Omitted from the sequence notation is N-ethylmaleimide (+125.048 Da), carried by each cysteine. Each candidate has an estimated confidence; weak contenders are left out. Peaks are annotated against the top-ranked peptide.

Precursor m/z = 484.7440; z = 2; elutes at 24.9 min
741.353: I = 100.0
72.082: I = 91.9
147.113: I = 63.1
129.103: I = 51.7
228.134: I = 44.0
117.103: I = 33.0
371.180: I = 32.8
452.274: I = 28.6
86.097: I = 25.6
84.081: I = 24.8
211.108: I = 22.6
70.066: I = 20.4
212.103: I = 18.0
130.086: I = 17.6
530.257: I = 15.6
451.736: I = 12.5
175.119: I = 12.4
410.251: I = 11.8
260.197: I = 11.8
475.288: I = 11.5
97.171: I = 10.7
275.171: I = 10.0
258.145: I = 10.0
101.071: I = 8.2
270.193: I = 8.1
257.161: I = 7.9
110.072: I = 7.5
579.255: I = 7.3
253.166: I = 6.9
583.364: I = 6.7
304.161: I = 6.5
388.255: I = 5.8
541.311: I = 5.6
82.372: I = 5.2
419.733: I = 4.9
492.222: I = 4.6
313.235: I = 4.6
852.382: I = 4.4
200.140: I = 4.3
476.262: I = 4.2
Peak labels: y1+ = 175.119 | y2+ = 304.161 | y4+ = 530.257 | y6+ = 741.353 | y6++ = 371.180 | b2+ = 228.134 | y7-NH3+ = 852.382 | b2-NH3+ = 211.108 | a2+ = 200.140 | int. PN = 212.103 | imm. P = 70.066 | imm. V = 72.082 | imm. Q = 101.071
Possible sequences:
  VQPNPEER: strong
PTMs: none; Formula: C40H65N13O15; Monoisotopic mass: 967.4723 Da; Intensity explained: 49%; Bond coverage: 4 of 7; Observed mass: 967.473 Da; Residues the ladder does not order: V1-Q2, P3-N4, P5-E6

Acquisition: organism=Drosophila melanogaster. Sample details: strain: S2R+; material: cells; genotype: control knockdown (lacZ dsRNA). Digestion of the proteins employed trypsin. Fragment spectra were generated by HCD and measured on Q Exactive Plus.